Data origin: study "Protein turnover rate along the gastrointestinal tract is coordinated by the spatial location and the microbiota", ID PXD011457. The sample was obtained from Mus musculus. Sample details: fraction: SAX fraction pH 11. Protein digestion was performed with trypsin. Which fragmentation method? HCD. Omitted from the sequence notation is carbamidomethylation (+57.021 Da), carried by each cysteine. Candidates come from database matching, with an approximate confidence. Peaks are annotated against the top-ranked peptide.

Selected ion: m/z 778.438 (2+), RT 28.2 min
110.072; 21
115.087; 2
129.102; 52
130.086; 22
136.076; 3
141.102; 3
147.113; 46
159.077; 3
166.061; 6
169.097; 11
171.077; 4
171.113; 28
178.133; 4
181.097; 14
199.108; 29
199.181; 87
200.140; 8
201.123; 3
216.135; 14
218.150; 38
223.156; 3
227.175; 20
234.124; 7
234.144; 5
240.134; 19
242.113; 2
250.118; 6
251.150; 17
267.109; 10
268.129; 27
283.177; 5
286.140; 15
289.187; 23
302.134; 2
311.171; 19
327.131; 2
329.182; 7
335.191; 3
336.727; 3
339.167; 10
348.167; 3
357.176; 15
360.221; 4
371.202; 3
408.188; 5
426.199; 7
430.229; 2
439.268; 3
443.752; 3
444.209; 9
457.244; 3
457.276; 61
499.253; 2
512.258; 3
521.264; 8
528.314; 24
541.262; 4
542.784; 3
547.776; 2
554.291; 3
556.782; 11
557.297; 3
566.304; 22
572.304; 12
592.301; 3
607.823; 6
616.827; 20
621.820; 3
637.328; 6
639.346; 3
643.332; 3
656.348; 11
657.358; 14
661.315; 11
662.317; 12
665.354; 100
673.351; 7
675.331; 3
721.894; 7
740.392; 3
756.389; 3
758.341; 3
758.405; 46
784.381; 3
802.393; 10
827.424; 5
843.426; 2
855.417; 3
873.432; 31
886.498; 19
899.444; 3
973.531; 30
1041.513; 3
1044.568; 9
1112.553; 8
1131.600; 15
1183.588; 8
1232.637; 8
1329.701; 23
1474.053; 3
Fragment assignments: y1 (147.113), y2 (218.150), y3 (289.187), y4 (360.221), y5 (457.276), y6 (528.314), y7 (657.358), y8 (758.405), y9 (886.498), y9++ (443.752), y10 (973.531), y11 (1044.568), y12 (1131.600), y12++ (566.304), y13 (1232.637), y13++ (616.827), y14 (1329.701), y14++ (665.354), y15++ (721.894), b2 (227.175), y1-H2O (129.102), y1-NH3 (130.086), y2-H2O (200.140), y2-NH3 (201.123), y7-H2O (639.346), y8-H2O (740.392), y12-H2O++ (557.297), y13-H2O++ (607.823), y14-H2O++ (656.348), a2 (199.181), AP-CO internal (141.102), SA internal (159.077), AP internal (169.097), PT-CO internal (171.113), PT-H2O internal (181.097), PT internal (199.108), SK internal (216.135), APA internal (240.134), PTS-H2O internal (268.129), PTS internal (286.140), TEA internal (302.134), APAA internal (311.171), PTSA internal (357.176), KTEA internal (430.229), PTSAS internal (444.209), PTSASK internal (572.304)
Rank 1: IIPTSASKTEAPAAAK
Match confidence: 99%
Other possibilities: none in contention
Mods: none
Share of listed intensity explained: 75%
Bond coverage: 15 of 15
From protein: Vesicle-associated membrane protein-associated protein B (Vapb, Q9QY76)
Position in protein: 140-155
Measured neutral mass: 1554.861 Da
Residues the ladder does not order: none